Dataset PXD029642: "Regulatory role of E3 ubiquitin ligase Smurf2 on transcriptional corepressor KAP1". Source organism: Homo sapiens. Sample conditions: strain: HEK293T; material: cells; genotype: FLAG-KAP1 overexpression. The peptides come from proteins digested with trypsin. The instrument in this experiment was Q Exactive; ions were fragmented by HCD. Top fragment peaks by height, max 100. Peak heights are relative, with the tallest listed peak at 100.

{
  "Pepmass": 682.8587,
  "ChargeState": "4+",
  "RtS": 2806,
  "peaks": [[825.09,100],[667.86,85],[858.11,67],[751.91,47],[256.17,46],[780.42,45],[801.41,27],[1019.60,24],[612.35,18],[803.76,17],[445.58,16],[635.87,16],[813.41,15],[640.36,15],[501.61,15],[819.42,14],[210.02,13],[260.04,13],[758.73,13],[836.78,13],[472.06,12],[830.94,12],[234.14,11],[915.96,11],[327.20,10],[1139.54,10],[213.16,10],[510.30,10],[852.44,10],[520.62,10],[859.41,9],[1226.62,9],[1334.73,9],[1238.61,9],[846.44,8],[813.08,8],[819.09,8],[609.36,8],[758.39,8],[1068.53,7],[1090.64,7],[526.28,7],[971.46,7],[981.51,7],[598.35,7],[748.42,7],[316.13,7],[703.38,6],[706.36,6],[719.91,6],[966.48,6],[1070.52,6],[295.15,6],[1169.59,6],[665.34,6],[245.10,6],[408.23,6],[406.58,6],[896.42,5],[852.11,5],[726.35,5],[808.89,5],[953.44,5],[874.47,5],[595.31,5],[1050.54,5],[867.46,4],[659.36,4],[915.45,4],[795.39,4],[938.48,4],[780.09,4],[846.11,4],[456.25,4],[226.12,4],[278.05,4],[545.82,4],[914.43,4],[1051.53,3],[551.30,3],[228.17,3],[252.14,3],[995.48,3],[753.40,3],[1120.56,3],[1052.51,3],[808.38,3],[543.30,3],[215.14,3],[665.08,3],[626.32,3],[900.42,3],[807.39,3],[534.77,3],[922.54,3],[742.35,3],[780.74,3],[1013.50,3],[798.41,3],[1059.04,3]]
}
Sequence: (+43.01)-IVAERPGTNSTGPAPM(+15.99)APPRAPGPLSK (55%)
Measured neutral mass: 2727.406 Da
Explained peaks: 226.12 is int. GPA; 228.17 is a2; 234.14 is y2; 245.10 is int. PM(+15.99); 256.17 is b2; 316.13 is int. APM(+15.99); 327.20 is b3; 445.58 is y13^3; 456.25 is int. VAER; 501.61 is y15^3; 510.30 is y10^2; 520.62 is y16^3; 534.77 is b10^2; 545.82 is y11^2; 595.31 is b5-NH3; 598.35 is y6; 612.35 is b5; 635.87 is y13-CH4SO^2; 659.36 is y13-NH3^2; 667.86 is y13^2; 703.38 is y14^2; 706.36 is y22^3; 719.91 is y15-CH4SO^2; 748.42 is y16-CH4SO^2; 751.91 is y15^2; 758.39 is y23^3; 758.73 is y23^3 M+1; 780.42 is y16^2; 801.41 is y24^3; 825.09 is y25^3; 830.94 is y17^2; 858.11 is y26^3; 867.46 is b8; 874.47 is y18^2; 922.54 is y9; 981.51 is b9; 1019.60 is y10; 1050.54 is b10-H2O; 1051.53 is b10-NH3; 1059.04 is y22^2; 1068.53 is b10; 1090.64 is y11; 1169.59 is b11; 1226.62 is b12; 1334.73 is y13